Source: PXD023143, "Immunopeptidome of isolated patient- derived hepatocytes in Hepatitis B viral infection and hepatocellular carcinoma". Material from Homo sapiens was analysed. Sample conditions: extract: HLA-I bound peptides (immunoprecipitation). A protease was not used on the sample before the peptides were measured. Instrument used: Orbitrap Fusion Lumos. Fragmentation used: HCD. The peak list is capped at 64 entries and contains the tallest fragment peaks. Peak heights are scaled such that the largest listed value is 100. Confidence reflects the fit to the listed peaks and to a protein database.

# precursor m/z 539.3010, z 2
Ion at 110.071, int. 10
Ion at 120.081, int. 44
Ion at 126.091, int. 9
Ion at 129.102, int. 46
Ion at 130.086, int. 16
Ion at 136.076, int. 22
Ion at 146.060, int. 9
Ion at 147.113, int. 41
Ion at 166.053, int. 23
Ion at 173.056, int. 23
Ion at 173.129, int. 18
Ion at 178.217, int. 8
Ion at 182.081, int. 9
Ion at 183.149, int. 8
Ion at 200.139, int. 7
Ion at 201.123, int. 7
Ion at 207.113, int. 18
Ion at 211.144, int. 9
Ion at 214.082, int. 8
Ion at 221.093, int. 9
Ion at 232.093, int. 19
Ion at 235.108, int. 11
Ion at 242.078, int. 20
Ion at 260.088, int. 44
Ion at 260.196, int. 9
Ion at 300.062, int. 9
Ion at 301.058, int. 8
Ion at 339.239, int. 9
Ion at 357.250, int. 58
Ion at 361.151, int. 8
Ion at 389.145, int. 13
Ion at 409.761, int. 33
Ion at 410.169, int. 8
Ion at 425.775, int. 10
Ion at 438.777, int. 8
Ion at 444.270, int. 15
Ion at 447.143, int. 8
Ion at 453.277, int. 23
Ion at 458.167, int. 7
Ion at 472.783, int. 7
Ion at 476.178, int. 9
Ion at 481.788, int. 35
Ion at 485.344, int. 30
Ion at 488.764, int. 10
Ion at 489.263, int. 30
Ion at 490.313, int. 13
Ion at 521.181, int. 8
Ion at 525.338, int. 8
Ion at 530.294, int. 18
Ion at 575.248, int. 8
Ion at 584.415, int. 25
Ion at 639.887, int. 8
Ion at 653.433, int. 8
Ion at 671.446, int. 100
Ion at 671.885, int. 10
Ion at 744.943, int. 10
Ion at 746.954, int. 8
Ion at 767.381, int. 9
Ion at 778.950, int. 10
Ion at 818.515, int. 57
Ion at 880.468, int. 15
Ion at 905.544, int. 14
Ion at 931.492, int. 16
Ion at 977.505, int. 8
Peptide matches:
1. DGSFSVKPLK (confidence 99%)
Calculated mass: 1076.5866 Da; Protein: E3 ubiquitin-protein ligase MGRN1 (MGRN1, O60291); Position in protein: 229-238; Precursor neutral mass: 1076.587 Da
What each peak is:
120.081,imm(F)
129.102,y1-H2O
130.086,y1-NH3
147.113,y1
173.056,b2
183.149,int PL-CO
207.113,int SF-CO
211.144,int PL
232.093,a3
235.108,int SF
242.078,b3-H2O
260.088,b3
260.196,y2
339.239,y3-H2O
357.250,y3
389.145,b4-H2O
409.761,y7^2
444.270,y8-H2O^2
453.277,y8^2
472.783,y9-H2O^2
476.178,b5-H2O
481.788,y9^2
485.344,y4
530.294,prec-H2O^2
575.248,b6-H2O
584.415,y5
653.433,y6-H2O
671.446,y6
818.515,y7
905.544,y8
931.492,b9